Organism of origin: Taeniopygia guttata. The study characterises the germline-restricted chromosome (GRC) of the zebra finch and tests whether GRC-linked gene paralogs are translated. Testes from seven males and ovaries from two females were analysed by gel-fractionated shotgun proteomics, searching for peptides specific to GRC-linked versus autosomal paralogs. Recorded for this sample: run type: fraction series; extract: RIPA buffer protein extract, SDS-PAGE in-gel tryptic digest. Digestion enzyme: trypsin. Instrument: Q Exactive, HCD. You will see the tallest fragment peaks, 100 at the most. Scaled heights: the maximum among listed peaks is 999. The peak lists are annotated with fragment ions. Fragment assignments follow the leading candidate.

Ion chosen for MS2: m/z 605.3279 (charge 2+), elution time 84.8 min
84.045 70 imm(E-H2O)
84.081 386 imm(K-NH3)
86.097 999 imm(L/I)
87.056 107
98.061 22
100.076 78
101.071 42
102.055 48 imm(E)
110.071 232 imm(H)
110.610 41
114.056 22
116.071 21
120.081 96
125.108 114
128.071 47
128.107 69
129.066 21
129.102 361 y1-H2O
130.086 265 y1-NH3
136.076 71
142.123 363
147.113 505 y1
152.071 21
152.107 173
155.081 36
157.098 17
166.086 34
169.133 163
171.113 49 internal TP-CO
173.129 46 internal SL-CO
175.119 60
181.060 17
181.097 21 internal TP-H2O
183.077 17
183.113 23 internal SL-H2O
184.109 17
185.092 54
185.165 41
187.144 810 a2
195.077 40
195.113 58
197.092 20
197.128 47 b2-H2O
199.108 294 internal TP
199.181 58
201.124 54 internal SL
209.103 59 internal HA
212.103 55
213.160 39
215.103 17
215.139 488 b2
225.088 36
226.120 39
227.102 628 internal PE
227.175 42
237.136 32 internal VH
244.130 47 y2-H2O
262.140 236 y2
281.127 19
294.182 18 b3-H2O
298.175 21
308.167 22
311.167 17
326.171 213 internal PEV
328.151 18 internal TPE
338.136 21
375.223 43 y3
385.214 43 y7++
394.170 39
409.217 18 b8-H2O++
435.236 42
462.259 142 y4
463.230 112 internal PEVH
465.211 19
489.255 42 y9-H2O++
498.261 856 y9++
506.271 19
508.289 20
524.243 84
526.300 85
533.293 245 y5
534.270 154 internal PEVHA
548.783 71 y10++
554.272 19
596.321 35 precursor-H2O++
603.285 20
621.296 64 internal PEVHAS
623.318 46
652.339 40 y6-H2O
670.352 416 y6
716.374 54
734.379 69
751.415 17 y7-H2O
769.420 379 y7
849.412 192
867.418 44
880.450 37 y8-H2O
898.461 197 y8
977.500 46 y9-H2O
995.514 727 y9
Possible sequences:
* LTPEVHASLDK (confidence 99%)
Formula: C53H88N14O18
Calculated monoisotopic mass: 1208.6401 Da
Mass error: +0.9 ppm
Explained intensity: 76%
Bonds covered: 10 of 10
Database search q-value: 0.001